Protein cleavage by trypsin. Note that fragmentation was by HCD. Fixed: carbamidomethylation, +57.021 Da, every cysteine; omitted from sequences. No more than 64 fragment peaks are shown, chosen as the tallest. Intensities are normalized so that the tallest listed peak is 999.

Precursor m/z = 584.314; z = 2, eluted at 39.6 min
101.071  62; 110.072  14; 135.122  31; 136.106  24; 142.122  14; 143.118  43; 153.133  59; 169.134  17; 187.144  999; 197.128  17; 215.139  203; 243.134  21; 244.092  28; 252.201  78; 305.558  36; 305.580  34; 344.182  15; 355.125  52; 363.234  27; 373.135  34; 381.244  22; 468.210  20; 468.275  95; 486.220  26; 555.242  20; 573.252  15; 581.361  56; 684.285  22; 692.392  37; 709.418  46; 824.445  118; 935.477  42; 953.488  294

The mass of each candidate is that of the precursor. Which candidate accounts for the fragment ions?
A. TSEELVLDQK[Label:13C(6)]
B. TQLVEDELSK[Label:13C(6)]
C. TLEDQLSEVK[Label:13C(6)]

Option: C; peptide: TLEDQLSEVK[Label:13C(6)]. The counts of b and y ions that match are 1 for A, 1 for B and 10 for C.

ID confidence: 99%
What each peak is: 101.071 = imm(Q); 135.122 = y1-H2O; 136.106 = y1-NH3; 153.133 = y1; 187.144 = a2; 197.128 = b2-H2O; 215.139 = b2; 243.134 = int LE; 244.092 = int DQ; 252.201 = y2; 344.182 = b3; 355.125 = int EDQ-H2O; 363.234 = y3-H2O; 373.135 = int EDQ; 381.244 = y3; 468.275 = y4; 486.220 = int LEDQ; 581.361 = y5; 692.392 = y6-NH3; 709.418 = y6; 824.445 = y7; 935.477 = y8-H2O; 953.488 = y8